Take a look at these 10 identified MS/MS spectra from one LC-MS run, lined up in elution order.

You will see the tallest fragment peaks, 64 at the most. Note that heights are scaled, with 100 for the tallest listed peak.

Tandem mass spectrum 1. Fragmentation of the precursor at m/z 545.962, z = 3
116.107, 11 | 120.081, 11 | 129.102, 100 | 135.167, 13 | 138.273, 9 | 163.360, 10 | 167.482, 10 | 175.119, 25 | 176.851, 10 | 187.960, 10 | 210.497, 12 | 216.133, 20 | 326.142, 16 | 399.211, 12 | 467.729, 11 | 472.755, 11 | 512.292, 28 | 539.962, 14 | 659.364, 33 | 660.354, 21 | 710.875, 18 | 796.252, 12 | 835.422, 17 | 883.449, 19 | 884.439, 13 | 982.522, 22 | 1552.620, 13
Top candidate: SKTSHIVSHFLSHR, 0.99
Formula: C72H114N24O20 | Calculated monoisotopic mass: 1634.8641 Da | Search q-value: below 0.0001
Fragment assignments:
120.081 → immonium F
175.119 → y(1)
216.133 → b(2)
399.211 → y(3)
512.292 → y(4)
539.962 → precursor-H2O+++
659.364 → y(5)
660.354 → y(11)++
710.875 → y(12)++
883.449 → y(7)
982.522 → y(8)

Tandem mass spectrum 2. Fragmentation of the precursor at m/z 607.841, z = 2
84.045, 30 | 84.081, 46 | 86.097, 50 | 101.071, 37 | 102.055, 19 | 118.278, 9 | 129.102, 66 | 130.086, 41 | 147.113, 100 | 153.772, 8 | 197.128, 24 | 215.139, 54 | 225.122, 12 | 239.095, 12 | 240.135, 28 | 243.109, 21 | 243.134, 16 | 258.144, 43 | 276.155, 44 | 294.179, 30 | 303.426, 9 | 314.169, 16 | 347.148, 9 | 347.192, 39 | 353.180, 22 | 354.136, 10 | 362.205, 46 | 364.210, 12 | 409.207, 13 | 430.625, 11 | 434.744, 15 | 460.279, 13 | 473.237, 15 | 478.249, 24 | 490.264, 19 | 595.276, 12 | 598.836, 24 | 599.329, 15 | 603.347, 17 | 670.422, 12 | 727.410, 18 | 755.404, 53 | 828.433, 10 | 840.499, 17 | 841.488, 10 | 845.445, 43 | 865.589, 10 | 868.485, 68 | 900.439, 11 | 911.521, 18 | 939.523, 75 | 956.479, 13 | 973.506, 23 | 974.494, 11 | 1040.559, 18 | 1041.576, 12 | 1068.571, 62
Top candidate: ASERTPILAEK, 0.99
Formula: C52H91N15O18 | Calculated monoisotopic mass: 1213.6667 Da | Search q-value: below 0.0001
Fragment assignments:
84.045 → immonium E-H2O
84.081 → immonium K-NH3
86.097 → immonium L/I
102.055 → immonium E
129.102 → y(1)-H2O
130.086 → y(1)-NH3
147.113 → y(1)
258.144 → y(2)-H2O
276.155 → y(2)
314.169 → internal-LAE
347.192 → y(3)
434.744 → b(8)++
460.279 → y(4)
598.836 → precursor-H2O++
599.329 → precursor-NH3++
670.422 → y(6)
727.410 → a(7)
755.404 → b(7)
840.499 → a(8)
868.485 → b(8)
939.523 → b(9)
1068.571 → b(10)

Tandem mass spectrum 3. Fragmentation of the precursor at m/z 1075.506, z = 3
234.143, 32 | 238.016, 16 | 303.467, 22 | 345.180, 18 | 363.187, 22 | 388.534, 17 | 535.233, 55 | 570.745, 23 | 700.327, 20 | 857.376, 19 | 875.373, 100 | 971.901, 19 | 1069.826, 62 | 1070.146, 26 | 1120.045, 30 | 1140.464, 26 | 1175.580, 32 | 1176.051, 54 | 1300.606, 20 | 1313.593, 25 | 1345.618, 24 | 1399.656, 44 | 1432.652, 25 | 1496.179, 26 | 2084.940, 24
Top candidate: AEIESNLEREEVVQGQTTAHQPQDGDESK, 0.90
Formula: C131H210N40O55 | Calculated monoisotopic mass: 3223.4865 Da | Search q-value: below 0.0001
Fragment assignments:
234.143 → y(2)
345.180 → y(3)-H2O
363.187 → y(3)
535.233 → y(5)
570.745 → y(10)++
700.327 → b(12)++
857.376 → y(8)-H2O
875.373 → y(8)
1069.826 → precursor-NH3+++
1175.580 → b(21)++
1300.606 → b(11)
1345.618 → b(24)++
1399.656 → b(12)
1496.179 → b(27)++

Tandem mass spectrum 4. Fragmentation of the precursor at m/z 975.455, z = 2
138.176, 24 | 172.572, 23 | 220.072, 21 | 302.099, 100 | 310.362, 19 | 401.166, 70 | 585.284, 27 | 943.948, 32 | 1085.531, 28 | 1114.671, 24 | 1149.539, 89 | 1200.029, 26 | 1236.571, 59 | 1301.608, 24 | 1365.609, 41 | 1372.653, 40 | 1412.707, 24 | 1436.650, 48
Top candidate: DGEVLAESPVTAKDDM[Oxidation]EK, 0.90
Formula: C80H132N20O34S | Calculated monoisotopic mass: 1948.8936 Da | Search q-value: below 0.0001
Fragment assignments:
302.099 → b(3)
401.166 → b(4)
585.284 → b(6)
1149.539 → y(10)
1236.571 → y(11)
1301.608 → y(12)-CH4SO
1365.609 → y(12)
1372.653 → y(13)-CH4SO
1436.650 → y(13)

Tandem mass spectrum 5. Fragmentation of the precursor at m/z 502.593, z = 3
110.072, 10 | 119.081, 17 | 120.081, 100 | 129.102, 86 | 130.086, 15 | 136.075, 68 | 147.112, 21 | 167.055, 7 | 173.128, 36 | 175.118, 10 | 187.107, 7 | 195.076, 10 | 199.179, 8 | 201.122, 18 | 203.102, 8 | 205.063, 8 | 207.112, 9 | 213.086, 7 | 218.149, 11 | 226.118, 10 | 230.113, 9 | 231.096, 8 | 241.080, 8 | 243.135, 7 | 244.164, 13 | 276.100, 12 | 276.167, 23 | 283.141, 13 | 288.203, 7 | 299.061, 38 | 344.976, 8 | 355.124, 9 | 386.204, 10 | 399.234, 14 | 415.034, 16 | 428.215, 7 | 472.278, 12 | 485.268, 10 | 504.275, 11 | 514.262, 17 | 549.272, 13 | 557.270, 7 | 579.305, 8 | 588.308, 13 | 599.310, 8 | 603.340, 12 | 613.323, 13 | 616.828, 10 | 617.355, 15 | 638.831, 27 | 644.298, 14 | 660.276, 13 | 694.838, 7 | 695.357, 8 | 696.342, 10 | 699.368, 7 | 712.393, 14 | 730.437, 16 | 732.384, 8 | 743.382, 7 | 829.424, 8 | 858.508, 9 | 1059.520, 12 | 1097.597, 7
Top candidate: TQTEGMLRELEAK, 0.90
Formula: C62H108N18O23S | Calculated monoisotopic mass: 1504.7555 Da | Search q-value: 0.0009
Fragment assignments:
129.102 → y(1)-H2O
130.086 → y(1)-NH3
147.112 → y(1)
201.122 → y(2)-NH3
213.086 → b(2)-NH3
218.149 → y(2)
230.113 → b(2)
579.305 → y(10)-H2O++
588.308 → y(10)++
638.831 → y(11)++
858.508 → y(7)

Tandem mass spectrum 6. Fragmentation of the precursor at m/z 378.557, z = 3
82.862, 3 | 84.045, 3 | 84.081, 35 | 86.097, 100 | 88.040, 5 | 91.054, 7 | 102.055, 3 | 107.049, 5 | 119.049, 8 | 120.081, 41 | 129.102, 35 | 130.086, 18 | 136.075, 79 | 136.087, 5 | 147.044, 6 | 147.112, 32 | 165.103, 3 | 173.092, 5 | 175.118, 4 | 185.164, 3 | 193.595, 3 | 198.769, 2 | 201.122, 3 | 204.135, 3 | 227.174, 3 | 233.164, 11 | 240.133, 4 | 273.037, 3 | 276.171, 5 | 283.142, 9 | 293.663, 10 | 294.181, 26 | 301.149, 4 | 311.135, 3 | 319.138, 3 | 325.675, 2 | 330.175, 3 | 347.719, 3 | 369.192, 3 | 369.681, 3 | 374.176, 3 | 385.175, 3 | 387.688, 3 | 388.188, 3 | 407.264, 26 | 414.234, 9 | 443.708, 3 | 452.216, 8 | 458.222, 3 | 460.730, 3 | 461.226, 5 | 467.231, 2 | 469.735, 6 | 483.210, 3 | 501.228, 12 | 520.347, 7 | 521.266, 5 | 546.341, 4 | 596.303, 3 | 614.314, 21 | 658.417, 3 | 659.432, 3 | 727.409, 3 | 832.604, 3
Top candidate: AEKGDLILFK, 0.99
Formula: C53H88N12O15 | Calculated monoisotopic mass: 1132.6492 Da | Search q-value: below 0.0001
Fragment assignments:
84.045 → immonium E-H2O
84.081 → immonium K-NH3
86.097 → immonium L/I
88.040 → immonium D
102.055 → immonium E
120.081 → immonium F
129.102 → y(1)-H2O
130.086 → y(1)-NH3
147.112 → y(1)
173.092 → a(2)
204.135 → y(3)++
227.174 → internal-LI
276.171 → y(2)-H2O
294.181 → y(2)
301.149 → internal-KGD
407.264 → y(3)
414.234 → internal-KGDL
501.228 → b(5)
520.347 → y(4)
596.303 → b(6)-H2O
614.314 → b(6)

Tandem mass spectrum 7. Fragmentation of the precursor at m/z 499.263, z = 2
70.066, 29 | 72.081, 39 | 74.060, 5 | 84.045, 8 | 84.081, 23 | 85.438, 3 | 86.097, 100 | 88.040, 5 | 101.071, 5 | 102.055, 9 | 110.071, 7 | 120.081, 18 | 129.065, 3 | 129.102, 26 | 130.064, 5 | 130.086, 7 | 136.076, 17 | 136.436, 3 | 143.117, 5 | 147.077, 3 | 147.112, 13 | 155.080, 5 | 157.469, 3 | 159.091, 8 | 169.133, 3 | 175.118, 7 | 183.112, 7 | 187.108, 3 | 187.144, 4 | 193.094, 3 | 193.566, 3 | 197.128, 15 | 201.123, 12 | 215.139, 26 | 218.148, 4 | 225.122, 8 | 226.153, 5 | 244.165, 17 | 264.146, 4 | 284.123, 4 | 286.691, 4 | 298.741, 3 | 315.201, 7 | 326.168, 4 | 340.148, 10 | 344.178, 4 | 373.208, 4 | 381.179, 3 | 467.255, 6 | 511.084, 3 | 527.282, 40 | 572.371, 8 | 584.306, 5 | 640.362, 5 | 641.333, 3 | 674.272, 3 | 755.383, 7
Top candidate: ELDLPDAPK, 0.99
Formula: C44H72N10O16 | Calculated monoisotopic mass: 996.5128 Da | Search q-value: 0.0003
Fragment assignments:
70.066 → immonium P
84.045 → immonium E-H2O
84.081 → immonium K-NH3
86.097 → immonium L/I
88.040 → immonium D
102.055 → a(1)
129.102 → y(1)-H2O
130.086 → y(1)-NH3
147.112 → y(1)
215.139 → a(2)
225.122 → b(2)-H2O
226.153 → y(2)-H2O
244.165 → y(2)
264.146 → y(5)++
284.123 → internal-PDA
315.201 → y(3)
326.168 → internal-DLP
340.148 → b(3)-H2O
527.282 → y(5)
640.362 → y(6)
755.383 → y(7)

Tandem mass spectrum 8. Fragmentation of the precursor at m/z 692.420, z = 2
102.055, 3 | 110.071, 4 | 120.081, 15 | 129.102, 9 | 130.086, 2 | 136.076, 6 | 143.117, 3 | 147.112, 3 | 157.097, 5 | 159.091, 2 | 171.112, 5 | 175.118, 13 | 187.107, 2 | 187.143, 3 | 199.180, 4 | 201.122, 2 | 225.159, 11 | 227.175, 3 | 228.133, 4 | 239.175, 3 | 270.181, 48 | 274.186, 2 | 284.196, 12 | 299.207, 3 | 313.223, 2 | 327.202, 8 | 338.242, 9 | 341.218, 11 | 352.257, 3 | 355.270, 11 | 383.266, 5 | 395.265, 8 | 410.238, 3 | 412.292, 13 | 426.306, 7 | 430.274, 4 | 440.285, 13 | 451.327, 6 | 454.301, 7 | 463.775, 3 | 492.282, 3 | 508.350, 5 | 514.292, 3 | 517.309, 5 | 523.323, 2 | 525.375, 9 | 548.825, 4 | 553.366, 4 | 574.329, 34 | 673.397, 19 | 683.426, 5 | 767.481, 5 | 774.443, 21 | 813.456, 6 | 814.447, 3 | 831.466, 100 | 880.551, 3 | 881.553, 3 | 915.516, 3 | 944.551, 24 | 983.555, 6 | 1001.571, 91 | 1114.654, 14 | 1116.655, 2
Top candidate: VGLLGLGTVGSGVVR, 0.99
Formula: C61H110N18O18 | Calculated monoisotopic mass: 1382.8245 Da | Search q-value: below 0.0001
Fragment assignments:
129.102 → a(2)
143.117 → internal-GL-CO
157.097 → b(2)
171.112 → internal-GL
175.118 → y(1)
199.180 → internal-LL-CO
201.122 → internal-TV
227.175 → internal-LL
228.133 → internal-GLG
270.181 → b(3)
274.186 → y(2)
284.196 → internal-GLL
341.218 → internal-GLLG
355.270 → a(4)
383.266 → b(4)
412.292 → a(5)
430.274 → y(4)
440.285 → b(5)
463.775 → y(10)-H2O++
492.282 → y(11)-H2O++
517.309 → y(5)
525.375 → a(6)
548.825 → y(12)-H2O++
553.366 → b(6)
574.329 → y(6)
673.397 → y(7)
774.443 → y(8)
813.456 → y(9)-H2O
814.447 → y(9)-NH3
831.466 → y(9)
944.551 → y(10)
983.555 → y(11)-H2O
1001.571 → y(11)
1114.654 → y(12)

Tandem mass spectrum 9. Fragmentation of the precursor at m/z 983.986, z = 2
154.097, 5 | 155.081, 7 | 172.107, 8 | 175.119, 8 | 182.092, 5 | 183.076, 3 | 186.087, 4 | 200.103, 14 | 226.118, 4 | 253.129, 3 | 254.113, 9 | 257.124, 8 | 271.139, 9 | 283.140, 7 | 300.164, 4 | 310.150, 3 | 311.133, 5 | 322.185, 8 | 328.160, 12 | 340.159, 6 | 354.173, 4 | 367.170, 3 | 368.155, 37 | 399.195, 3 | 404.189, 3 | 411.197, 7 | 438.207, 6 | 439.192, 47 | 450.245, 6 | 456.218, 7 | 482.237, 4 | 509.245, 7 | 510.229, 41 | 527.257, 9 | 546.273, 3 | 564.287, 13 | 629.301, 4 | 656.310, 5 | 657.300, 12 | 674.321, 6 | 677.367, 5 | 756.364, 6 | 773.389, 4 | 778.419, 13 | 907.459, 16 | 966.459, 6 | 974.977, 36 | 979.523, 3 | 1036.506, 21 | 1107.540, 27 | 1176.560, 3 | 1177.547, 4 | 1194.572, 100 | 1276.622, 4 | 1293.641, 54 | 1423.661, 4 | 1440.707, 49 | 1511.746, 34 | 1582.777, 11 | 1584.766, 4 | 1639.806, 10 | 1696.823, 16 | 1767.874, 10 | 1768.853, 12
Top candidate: QAAGGAAFVSAEETLNQFR, 0.99
Formula: C85H131N25O29 | Calculated monoisotopic mass: 1965.9545 Da | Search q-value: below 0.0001
Fragment assignments:
172.107 → a(2)
175.119 → y(1)
182.092 → b(2)-H2O
183.076 → b(2)-NH3
186.087 → internal-AGG
200.103 → b(2)
253.129 → b(3)-H2O
254.113 → b(3)-NH3
257.124 → internal-AAGG
271.139 → b(3)
300.164 → a(4)
310.150 → b(4)-H2O
311.133 → b(4)-NH3
322.185 → y(2)
328.160 → b(4)
367.170 → b(5)-H2O
368.155 → b(5)-NH3
438.207 → b(6)-H2O
439.192 → b(6)-NH3
450.245 → y(3)
456.218 → b(6)
509.245 → b(7)-H2O
510.229 → b(7)-NH3
527.257 → b(7)
546.273 → y(4)-H2O
564.287 → y(4)
656.310 → b(8)-H2O
657.300 → b(8)-NH3
674.321 → b(8)
677.367 → y(5)
773.389 → b(9)
778.419 → y(6)
907.459 → y(7)
974.977 → precursor-H2O++
1036.506 → y(8)
1107.540 → y(9)
1176.560 → y(10)-H2O
1177.547 → y(10)-NH3
1194.572 → y(10)
1276.622 → y(11)-NH3
1293.641 → y(11)
1440.707 → y(12)
1511.746 → y(13)
1582.777 → y(14)
1639.806 → y(15)
1696.823 → y(16)
1767.874 → y(17)

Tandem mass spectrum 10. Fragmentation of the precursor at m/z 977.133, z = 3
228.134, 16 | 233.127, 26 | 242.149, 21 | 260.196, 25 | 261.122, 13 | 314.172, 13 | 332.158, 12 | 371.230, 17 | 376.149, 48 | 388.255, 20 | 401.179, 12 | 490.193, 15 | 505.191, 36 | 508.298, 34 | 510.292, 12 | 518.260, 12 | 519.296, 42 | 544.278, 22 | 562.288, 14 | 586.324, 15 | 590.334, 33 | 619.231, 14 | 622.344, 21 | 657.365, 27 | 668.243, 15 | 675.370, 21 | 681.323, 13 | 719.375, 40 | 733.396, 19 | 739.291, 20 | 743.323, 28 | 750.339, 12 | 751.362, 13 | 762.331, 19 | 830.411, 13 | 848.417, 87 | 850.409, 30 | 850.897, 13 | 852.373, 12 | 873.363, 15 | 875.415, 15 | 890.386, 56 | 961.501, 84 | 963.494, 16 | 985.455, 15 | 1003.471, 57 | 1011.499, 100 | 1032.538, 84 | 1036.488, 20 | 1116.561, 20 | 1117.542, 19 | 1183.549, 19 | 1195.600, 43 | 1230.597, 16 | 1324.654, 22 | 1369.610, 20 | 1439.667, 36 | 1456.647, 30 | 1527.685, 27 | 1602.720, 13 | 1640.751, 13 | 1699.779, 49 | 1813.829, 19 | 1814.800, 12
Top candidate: IQDEGAEFIINPYDEYAIEEAMQLK, 0.99
Formula: C131H197N29O45S | Calculated monoisotopic mass: 2928.3739 Da | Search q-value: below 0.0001
Fragment assignments:
228.134 → internal-IN
233.127 → internal-PY-CO
242.149 → b(2)
260.196 → y(2)
261.122 → internal-PY
314.172 → internal-AIE
371.230 → y(3)-NH3
376.149 → internal-PYD
388.255 → y(3)
490.193 → internal-NPYD
505.191 → internal-PYDE
519.296 → y(4)
590.334 → y(5)
719.375 → y(6)
739.291 → internal-PYDEYA
743.323 → b(7)
830.411 → y(7)-H2O
848.417 → y(7)
873.363 → b(8)-NH3
890.386 → b(8)
961.501 → y(8)
985.455 → b(9)-H2O
1003.471 → b(9)
1011.499 → y(17)-H2O++
1032.538 → y(9)
1116.561 → b(10)
1195.600 → y(10)
1230.597 → b(11)
1324.654 → y(11)
1439.667 → y(12)
1602.720 → y(13)
1699.779 → y(14)
1813.829 → y(15)

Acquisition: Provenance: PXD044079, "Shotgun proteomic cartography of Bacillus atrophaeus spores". Sampled organism(s): Bacillus atrophaeus ATCC 9372. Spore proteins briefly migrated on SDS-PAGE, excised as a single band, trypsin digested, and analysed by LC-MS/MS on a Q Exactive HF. Sample details: strain: ATCC 9372; material: spores; extract: SDS-PAGE single band, trypsin digest. The digestion used trypsin. The peptides were measured on Q Exactive HF.